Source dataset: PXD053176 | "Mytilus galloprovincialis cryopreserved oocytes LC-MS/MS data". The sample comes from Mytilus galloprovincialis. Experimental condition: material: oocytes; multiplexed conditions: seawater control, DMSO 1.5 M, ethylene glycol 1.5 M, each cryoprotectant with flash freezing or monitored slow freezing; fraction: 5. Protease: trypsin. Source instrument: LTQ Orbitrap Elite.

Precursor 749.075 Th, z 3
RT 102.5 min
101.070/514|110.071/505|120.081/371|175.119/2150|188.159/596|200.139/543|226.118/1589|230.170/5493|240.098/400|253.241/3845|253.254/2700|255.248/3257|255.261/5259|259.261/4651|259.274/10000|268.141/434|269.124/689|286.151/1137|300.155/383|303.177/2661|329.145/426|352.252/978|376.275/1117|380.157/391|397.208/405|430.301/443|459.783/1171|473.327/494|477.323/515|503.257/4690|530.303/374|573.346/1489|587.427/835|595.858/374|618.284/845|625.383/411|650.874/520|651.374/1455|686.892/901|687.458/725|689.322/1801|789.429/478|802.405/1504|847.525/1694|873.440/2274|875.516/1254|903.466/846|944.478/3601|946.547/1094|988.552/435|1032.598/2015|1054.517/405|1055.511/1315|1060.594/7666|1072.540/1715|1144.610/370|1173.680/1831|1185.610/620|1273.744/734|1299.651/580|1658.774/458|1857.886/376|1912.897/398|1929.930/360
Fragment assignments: 101.070 [Q immonium], 175.119 [y1], 230.170 [whole tag], 286.151 [y2-NH3], 300.155 [int(IAD)], 303.177 [y2], 329.145 [int(AEQ)], 503.257 [y4], 587.427 [b1], 618.284 [y5], 651.374 [b7^2], 686.892 [b8^2], 689.322 [y6], 802.405 [y7], 847.525 [a3], 873.440 [y8], 875.516 [b3], 944.478 [y9], 946.547 [b4], 1032.598 [a5], 1054.517 [y10-H2O], 1055.511 [y10-NH3], 1060.594 [b5], 1072.540 [y10], 1173.680 [b6], 1185.610 [y11], 1299.651 [y12], 1658.774 [y15]
Match: [TMT6plex]-K[TMT6plex]QC[Carbamidomethyl]ANLQAAIADAEQR (very high)
Theoretical neutral mass: 2244.2050 Da | Intensity explained: 52% | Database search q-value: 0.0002 | Observed mass: 2244.203 Da